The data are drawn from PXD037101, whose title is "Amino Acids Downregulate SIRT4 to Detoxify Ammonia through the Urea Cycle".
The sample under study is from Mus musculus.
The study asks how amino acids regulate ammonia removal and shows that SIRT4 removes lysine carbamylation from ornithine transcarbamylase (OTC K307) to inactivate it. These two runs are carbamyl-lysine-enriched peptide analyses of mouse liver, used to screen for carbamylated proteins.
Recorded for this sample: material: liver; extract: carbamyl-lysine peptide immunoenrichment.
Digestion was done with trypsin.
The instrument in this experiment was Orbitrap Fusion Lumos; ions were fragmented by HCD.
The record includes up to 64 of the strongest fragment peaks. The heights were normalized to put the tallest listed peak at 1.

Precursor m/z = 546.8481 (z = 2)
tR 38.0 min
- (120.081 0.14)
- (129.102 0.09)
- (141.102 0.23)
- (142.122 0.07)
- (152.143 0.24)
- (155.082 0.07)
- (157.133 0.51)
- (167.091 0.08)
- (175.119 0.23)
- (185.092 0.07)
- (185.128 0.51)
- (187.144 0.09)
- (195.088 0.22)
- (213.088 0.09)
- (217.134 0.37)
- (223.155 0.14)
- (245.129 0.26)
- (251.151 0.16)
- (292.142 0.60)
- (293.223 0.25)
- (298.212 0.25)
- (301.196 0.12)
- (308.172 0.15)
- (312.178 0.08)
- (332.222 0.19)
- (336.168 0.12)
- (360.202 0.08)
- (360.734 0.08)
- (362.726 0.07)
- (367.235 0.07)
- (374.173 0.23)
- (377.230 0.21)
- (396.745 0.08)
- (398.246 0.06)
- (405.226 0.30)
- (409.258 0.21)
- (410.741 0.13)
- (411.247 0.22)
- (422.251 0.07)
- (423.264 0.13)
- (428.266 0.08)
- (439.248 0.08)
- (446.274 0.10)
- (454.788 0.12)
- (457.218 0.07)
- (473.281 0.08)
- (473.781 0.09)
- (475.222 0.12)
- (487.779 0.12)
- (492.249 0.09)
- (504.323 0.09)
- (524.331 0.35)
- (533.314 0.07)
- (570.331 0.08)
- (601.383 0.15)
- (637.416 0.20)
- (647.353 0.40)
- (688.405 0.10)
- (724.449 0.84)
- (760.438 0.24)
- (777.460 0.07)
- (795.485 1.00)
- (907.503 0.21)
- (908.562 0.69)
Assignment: ALLASLIVHR, very strong
Elemental formula: C50H89N15O12
Cleavages seen: 8 of 9
Protein's organism: Mus musculus
Order not fixed by the main ion series: A1-L2
Identified fragments: 157.133 a2 | 175.119 y1 | 185.128 b2 | 298.212 b3 | 312.178 y2 | 362.726 y6++ | 398.246 y7++ | 411.247 y3 | 446.274 y8-NH3++ | 454.788 y8++ | 524.331 y4 | 637.416 y5 | 724.449 y6 | 795.485 y7 | 908.562 y8